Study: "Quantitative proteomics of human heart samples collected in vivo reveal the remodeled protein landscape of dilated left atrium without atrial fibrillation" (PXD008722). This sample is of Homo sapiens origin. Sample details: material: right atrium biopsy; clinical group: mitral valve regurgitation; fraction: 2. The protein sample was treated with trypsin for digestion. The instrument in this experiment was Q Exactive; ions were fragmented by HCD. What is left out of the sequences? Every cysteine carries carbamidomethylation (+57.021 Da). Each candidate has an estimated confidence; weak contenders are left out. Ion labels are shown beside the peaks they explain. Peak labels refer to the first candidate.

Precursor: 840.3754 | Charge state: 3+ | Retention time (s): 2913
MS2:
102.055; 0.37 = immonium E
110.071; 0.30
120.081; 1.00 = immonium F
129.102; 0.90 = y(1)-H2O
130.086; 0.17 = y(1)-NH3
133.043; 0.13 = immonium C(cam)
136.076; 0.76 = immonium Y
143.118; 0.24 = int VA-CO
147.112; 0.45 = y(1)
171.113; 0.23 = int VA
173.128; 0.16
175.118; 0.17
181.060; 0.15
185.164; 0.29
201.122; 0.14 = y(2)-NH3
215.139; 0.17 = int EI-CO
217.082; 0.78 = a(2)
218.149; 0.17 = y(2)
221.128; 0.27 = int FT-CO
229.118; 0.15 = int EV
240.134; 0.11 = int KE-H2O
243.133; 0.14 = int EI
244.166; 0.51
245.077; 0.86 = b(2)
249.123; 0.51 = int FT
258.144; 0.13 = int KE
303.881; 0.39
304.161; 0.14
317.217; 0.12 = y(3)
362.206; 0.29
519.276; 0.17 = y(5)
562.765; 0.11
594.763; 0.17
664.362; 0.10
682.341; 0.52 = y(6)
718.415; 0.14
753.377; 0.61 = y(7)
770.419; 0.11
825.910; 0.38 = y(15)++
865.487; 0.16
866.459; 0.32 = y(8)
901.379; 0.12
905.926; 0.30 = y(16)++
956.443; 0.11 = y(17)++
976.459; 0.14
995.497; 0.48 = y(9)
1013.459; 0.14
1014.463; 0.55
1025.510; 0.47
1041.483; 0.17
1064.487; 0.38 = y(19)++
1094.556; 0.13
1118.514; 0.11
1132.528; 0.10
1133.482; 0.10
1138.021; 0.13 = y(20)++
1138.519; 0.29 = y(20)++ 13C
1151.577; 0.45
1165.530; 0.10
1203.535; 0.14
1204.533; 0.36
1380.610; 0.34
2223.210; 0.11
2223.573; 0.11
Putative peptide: DEFTN[Deamidated]TCPSDKEVEIAYSDVAK
Conf.: 0.90
Modified residues: deamidation on N5; Chemical formula: C107H163N25O43S; Error: -0.5 ppm; Explained intensity: 63%; Bond coverage: 13 of 21; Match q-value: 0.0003; Protein's organism: Homo sapiens; Order taken from the database: D1-E2, T4-N5, P8-V13, S18-D19